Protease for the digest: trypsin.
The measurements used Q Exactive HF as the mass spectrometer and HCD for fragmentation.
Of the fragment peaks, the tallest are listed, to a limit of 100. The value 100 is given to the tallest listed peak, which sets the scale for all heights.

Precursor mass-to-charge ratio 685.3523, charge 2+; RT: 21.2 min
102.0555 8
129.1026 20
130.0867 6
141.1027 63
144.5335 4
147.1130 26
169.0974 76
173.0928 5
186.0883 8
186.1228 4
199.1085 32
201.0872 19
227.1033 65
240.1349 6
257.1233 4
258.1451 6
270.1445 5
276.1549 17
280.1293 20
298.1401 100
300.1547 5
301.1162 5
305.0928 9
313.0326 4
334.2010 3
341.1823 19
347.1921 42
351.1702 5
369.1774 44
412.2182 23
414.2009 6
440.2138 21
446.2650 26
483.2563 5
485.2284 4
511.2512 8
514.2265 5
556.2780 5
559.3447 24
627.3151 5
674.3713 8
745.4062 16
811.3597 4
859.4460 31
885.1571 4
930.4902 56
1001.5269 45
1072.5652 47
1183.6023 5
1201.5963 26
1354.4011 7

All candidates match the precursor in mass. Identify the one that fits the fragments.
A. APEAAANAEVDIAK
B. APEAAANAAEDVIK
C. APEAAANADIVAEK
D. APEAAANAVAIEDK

C fits best. Counting the matched b and y ions gives 14 for A, 13 for B, 18 for C and 13 for D.

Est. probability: 0.99
Peak annotations:
102.0555,immonium E
129.1026,y1-H2O
130.0867,y1-NH3
141.1027,a2
147.1130,y1
169.0974,b2
173.0928,int EA-CO
186.0883,int AN
199.1085,int PE-CO
201.0872,int EA
227.1033,int PE
257.1233,int AAN
258.1451,y2-H2O
270.1445,a3
276.1549,y2
280.1293,b3-H2O
298.1401,b3
300.1547,int ADI
301.1162,int NAD
341.1823,a4
347.1921,y3
351.1702,b4-H2O
369.1774,b4
412.2182,a5
414.2009,int NADI
440.2138,b5
446.2650,y4
483.2563,a6
511.2512,b6
559.3447,y5
674.3713,y6
745.4062,y7
811.3597,b9
859.4460,y8
930.4902,y9
1001.5269,y10
1072.5652,y11
1183.6023,y12-H2O
1201.5963,y12